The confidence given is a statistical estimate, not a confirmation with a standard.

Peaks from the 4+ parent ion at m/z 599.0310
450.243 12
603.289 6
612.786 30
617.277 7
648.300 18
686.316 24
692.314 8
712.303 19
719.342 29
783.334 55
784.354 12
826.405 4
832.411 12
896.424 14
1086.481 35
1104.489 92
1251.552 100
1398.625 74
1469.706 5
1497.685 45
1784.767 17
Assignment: HPFHLHGYDFFVIAM(ox)DQFR
How sure: 0.90
Matched intensity: 86%
Bond coverage: 8 of 18
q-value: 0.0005
Termini: one end was not made by the enzyme
Order not shown by the fragments: H1-G7, Y8-D9, M15-D16, Q17-R19
Annotation:
ion	m/z
y3	450.243
y5	712.303
y6	783.334
y7	896.424
y12++	784.354
b7	826.405
b9	1104.489
b10	1251.552
b11	1398.625
b12	1497.685
y5-CH4SO	648.300
y6-CH4SO	719.342
b9-H2O	1086.481
b10-H2O++	617.277
b14-H2O++	832.411
a12	1469.706

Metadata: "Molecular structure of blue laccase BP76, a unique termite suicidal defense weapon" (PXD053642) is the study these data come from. Sample organism: Neocapritermes taracua. The study determines the structure of the native blue laccase BP76 that termite workers store externally for suicidal colony defence. A single LC-MS/MS run of digested purified protein was used to characterise the modification product of a K189–C292 crosslink and to confirm suspected sequence mutations. Experimental condition: material: purified blue laccase BP76 protein; extract: LysC and trypsin digest. Proteins were proteolysed with trypsin. Measured on timsTOF SCP.